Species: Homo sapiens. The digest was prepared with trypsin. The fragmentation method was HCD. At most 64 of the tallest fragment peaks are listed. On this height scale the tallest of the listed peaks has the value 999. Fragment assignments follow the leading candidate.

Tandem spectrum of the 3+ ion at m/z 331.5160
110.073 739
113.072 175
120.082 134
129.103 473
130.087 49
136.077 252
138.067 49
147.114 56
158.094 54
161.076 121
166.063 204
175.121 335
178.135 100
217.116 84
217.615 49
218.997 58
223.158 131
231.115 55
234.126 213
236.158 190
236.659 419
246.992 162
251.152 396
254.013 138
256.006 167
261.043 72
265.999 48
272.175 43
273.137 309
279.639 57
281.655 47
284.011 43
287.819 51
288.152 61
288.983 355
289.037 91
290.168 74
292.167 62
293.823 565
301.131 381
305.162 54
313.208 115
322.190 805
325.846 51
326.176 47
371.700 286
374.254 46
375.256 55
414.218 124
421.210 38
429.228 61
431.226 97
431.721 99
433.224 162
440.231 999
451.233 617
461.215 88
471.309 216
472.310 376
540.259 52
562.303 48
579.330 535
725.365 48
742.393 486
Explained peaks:
175.121 → y1 +R
322.190 → y2 +F
451.233 → y3 +E
579.330 → y4 +K
290.168 → y4++
742.393 → y5 +Y
371.700 → y5++
440.231 → y6++ +H
293.823 → y6+++
251.152 → b2 +LH
414.218 → b3 +Y
158.094 → y1-NH3
305.162 → y2-NH3
433.224 → y3-H2O
217.116 → y3-H2O++
562.303 → y4-NH3
281.655 → y4-NH3++
725.365 → y5-NH3
431.226 → y6-H2O++
431.721 → y6-NH3++
223.158 → a2
273.137 → int HY-CO
292.167 → int YK
301.131 → int HY
421.210 → int YKE
429.228 → int HYK
110.073 → immonium H
120.082 → immonium F
136.077 → immonium Y
217.615 → y3-H2O++ iso1
Putative peptide: LHYKEFR
P(correct): 99%
Also possible: none found
Modifications: none | Mass error: +2.2 ppm | Backbone bonds with an ion: 6 of 6 | From protein: Calcium uptake protein 2, mitochondrial (MICU2, Q8IYU8) | Residues: 247-253 | Taxon: Homo sapiens | Precursor neutral mass: 991.526 Da | Residues the ladder does not order: none